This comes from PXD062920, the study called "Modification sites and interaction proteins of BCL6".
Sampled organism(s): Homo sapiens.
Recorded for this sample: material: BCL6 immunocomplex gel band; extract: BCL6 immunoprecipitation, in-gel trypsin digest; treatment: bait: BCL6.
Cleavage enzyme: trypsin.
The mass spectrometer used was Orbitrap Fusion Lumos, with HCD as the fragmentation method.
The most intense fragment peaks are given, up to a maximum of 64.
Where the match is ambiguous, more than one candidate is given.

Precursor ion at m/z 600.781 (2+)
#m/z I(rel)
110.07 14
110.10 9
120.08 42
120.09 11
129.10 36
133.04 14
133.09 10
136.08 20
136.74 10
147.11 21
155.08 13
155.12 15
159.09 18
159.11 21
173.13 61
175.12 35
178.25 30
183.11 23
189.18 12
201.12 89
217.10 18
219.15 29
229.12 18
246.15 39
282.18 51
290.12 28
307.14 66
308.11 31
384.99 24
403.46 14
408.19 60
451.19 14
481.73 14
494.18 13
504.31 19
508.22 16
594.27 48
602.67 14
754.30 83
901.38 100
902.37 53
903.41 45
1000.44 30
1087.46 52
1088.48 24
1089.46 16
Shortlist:
- LSVFC(cam)WTC(cam)K (99%)
Molecular formula: C54H81N13O14S2
Calculated mass: 1199.5467 Da
Intensity explained: 60%
Backbone bonds with an ion: 8 of 8
Explained peaks: 147.11 (y(1)) | 307.14 (y(2)) | 408.19 (y(3)) | 594.27 (y(4)) | 754.30 (y(5)) | 901.38 (y(6)) | 451.19 (y(6)++) | 1000.44 (y(7)) | 1087.46 (y(8)) | 201.12 (b(2)) | 129.10 (y(1)-H2O) | 183.11 (b(2)-H2O) | 282.18 (b(3)-H2O) | 173.13 (a(2)) | 308.11 (int(FC(cam))) | 494.18 (int(FC(cam)W)) | 120.08 (imm F) | 133.04 (imm C(cam)) | 159.09 (imm W)